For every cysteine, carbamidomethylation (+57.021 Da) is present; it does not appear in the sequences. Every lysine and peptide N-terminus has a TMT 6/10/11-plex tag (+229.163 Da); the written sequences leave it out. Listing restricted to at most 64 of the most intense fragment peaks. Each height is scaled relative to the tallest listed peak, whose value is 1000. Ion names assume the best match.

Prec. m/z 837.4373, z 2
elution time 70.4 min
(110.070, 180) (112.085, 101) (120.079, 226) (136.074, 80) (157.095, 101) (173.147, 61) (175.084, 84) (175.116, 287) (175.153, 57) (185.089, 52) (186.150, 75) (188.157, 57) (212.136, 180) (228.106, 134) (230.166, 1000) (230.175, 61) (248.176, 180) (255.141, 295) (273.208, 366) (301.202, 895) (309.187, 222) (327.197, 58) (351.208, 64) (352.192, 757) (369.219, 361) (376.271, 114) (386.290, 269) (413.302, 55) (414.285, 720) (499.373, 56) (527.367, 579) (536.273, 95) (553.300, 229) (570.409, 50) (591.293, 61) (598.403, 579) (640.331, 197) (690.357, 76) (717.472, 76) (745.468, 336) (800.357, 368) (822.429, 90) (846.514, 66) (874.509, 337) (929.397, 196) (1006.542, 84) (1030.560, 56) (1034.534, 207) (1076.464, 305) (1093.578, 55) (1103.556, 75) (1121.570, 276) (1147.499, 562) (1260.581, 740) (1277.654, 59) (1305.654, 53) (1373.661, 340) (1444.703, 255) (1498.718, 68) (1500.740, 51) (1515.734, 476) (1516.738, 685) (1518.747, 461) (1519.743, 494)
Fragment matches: 230.166: intact tag, 301.202: b1, 352.192: y3-NH3, 1260.581: y11, 414.285: b2, 527.367: b3, 598.403: b4, 1147.499: y10, 800.357: y7, 273.208: a1, 369.219: y3, 1373.661: y12, 874.509: b6, 745.468: b5, 1076.464: y9, 255.141: y2-NH3, 175.116: y1, 1121.570: b8, 386.290: a2, 553.300: y5, 120.079: imm F, 1034.534: b7, 640.331: y6, 929.397: y8, 157.095: int(SP-CO), 112.085: imm R-NH3, 536.273: y5-NH3, 1006.542: a7, 717.472: a5, 1103.556: b8-H2O, 846.514: a6, 351.208: y3-H2O, 1277.654: a10, 499.373: a3, 1093.578: a8, 1305.654: b10, 185.089: int(SP), 570.409: a4
Proposed peptide: AILAFECSPSPPR
Assignment confidence: 99%
Mods: only the fixed ones
Monoisotopic mass: 1672.8810 Da
Taxon: Mus musculus
Neutral mass: 1672.860 Da
Residues the ladder does not order: P9-S10

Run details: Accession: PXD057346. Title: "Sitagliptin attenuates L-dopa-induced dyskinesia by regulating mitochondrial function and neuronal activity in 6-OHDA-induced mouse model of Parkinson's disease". The sample material stems from Mus musculus. Sample details: run type: fraction series; material: striatum; mixed conditions: vehicle + L-dopa and sitagliptin + L-dopa; fraction: fraction 09. Cleavage enzyme: trypsin. MS instrument: Orbitrap Exploris 240 | fragmentation: HCD.